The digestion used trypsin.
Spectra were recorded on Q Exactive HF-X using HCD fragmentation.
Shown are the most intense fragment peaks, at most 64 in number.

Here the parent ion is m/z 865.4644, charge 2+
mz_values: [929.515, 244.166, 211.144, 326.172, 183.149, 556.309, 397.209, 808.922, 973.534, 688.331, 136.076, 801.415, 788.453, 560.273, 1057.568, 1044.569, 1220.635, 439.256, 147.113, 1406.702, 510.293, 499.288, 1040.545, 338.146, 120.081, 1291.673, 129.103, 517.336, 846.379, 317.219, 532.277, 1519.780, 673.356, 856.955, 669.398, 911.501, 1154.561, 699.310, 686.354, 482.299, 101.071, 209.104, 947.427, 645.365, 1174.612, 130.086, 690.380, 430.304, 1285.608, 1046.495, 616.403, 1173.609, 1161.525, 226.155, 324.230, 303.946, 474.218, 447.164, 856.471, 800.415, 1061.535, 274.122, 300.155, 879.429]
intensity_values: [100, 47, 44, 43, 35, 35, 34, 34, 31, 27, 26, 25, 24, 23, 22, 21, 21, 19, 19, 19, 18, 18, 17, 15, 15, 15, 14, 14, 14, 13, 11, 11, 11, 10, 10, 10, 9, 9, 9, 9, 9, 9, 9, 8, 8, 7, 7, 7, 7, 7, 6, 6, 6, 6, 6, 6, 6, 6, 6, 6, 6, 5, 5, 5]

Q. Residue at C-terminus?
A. Lysine (K).

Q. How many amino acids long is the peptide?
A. Number of residues: 16.

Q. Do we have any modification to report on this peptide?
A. No reportable modification.

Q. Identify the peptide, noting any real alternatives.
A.
* IPLDAYQPYLGPGTPK 99%

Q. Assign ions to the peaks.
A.
y1: 147.113
y2: 244.166
y5: 499.288
y6: 556.309
y7: 669.398
y9: 929.515
y10: 1057.568
y11: 1220.635
y12: 1291.673
y13: 1406.702
y14: 1519.780
y15++: 808.922
b2: 211.144
b3: 324.230
b4: 439.256
b5: 510.293
b6: 673.356
b7: 801.415
b9: 1061.535
b10: 1174.612
y1-H2O: 129.103
y1-NH3: 130.086
y2-H2O: 226.155
y9-H2O: 911.501
y10-NH3: 1040.545
y15-NH3++: 800.415
a2: 183.149
a5: 482.299
a6: 645.365
prec-NH3++: 856.955
int(LDA): 300.155
int(PLD): 326.172
int(PLDA): 397.209
int(PLDAY): 560.273
int(PLDAYQ): 688.331
imm(Q): 101.071
imm(Y): 136.076
Apparently also in the isolation window: AHEPTYFTVDC(cam)TEAGQGDVSIGIK (3+, m/z 865.74): b2 209.104, y3 317.219, b3 338.146, y4 430.304, y5 517.336, y6 616.403, b6 699.310, y8 788.453, b7 846.379, b8 947.427, y10 973.534, y11 1044.569, b9 1046.495, b10 1161.525, y12 1173.609